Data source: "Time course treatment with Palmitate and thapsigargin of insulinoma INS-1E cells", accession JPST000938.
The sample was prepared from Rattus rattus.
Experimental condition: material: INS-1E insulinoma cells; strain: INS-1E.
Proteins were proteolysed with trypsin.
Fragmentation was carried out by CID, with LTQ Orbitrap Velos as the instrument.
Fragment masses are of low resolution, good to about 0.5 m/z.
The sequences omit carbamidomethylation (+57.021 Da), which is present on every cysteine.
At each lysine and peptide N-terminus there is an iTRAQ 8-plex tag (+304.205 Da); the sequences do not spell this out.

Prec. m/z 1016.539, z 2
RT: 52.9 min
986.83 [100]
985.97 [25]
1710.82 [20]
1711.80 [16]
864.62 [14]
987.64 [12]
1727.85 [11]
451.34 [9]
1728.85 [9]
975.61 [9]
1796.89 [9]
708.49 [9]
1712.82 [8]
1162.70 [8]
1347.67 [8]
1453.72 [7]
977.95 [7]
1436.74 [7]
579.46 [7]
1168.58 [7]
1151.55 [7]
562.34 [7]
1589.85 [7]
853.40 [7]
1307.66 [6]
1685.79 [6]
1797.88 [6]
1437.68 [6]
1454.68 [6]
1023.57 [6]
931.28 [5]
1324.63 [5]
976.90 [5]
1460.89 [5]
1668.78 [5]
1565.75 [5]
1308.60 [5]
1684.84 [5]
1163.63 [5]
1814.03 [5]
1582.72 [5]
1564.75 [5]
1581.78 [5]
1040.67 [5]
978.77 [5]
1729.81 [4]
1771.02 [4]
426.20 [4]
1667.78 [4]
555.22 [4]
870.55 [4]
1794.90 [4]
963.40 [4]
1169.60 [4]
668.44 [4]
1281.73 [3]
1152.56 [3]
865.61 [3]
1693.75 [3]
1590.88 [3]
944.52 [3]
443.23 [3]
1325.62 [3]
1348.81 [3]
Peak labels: 451.34 is y1, 853.40 is y5-NH3, 870.55 is y5, 1151.55 is y8-H2O, 1162.70 is b7, 1163.63 is b7 iso1, 1307.66 is y9-H2O, 1436.74 is y10-H2O, 1564.75 is b11-NH3, 1565.75 is b11-NH3 iso1, 1581.78 is b11, 1582.72 is b11 iso1
What it could be: {"LCERIEGMNSSK": "probable, 90%"}
Elemental formula: C70[13C]14H146N24[15N]2O27S2
Calculated monoisotopic mass: 2031.0703 Da
Intensity explained: 14%
Protein: TBC1 domain family member 1 (Tbc1d1, A0A8I5ZMX5)
Observed mass: 2031.063 Da
Order not shown by the fragments: L1-G7, M8-S11